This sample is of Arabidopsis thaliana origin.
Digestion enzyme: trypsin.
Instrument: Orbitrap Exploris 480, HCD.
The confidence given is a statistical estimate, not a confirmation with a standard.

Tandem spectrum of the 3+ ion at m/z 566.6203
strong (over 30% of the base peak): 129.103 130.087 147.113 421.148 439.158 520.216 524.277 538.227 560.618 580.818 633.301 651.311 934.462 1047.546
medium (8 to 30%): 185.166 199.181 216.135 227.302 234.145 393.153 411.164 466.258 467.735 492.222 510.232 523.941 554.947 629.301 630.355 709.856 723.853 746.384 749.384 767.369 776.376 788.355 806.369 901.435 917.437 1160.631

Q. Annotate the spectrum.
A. 147.113 = y1 | 234.145 = y2 | 749.384 = y6 | 934.462 = y8 | 467.735 = y8^2+ | 1047.546 = y9 | 524.277 = y9^2+ | 1160.631 = y10 | 580.818 = y10^2+ | 630.355 = y11^2+ | 466.258 = y12^3+ | 439.158 = b4 | 538.227 = b5 | 651.311 = b6 | 776.376 = b14^2+ | 129.103 = y1-H2O | 130.087 = y1-NH3 | 216.135 = y2-H2O | 917.437 = y8-NH3 | 421.148 = b4-H2O | 520.216 = b5-H2O | 633.301 = b6-H2O | 746.384 = b7-H2O | 723.853 = b13-H2O^2+ | 767.369 = b14-H2O^2+ | 411.164 = a4 | 510.232 = a5 | 560.618 = prec-H2O^3+

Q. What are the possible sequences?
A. EGDHVIIGQC(+45.99)RPLSK - 99%